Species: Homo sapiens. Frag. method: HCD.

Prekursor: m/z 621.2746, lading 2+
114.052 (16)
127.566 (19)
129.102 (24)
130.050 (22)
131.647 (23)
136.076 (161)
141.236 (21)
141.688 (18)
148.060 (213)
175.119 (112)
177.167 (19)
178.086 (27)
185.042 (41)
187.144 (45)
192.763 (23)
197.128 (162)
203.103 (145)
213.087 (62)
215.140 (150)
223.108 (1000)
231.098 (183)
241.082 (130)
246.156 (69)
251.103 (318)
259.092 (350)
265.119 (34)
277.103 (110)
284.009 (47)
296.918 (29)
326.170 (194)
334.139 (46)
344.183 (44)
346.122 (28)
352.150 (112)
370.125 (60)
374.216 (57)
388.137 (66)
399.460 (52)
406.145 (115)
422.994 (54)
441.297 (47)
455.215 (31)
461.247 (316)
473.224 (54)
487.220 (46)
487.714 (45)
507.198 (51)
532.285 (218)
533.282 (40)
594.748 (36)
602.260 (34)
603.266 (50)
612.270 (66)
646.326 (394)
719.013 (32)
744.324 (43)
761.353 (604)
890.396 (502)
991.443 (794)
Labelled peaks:
136.08 imm(Y)
175.12 y1
203.10 internal-TE-CO
213.09 internal-TE-H2O
223.11 a2
231.10 internal-TE
246.16 y2
251.10 b2
265.12 internal-YT
334.14 b3-H2O
346.12 internal-TED
352.15 b3
374.22 y3
461.25 y4
487.22 y9-H2O^2
487.71 y9-NH3^2
532.29 y5
612.27 parent-H2O^2
646.33 y6
744.32 y7-NH3
761.35 y7
890.40 y8
991.44 y9
Peptide matches: {"SYTEDNASQAR": "99%"}
Mods: none
Formula: C49H76N16O22
Calculated monoisotopic mass: 1240.5320 Da
Precursor error: +2.1 ppm
Share of listed intensity explained: 69%
Cleavages seen: 9 of 10
Source protein: Eukaryotic translation initiation factor 3 subunit M (EIF3M, Q7L2H7)
Species: Homo sapiens
Order not fixed by the main ion series: S1-Y2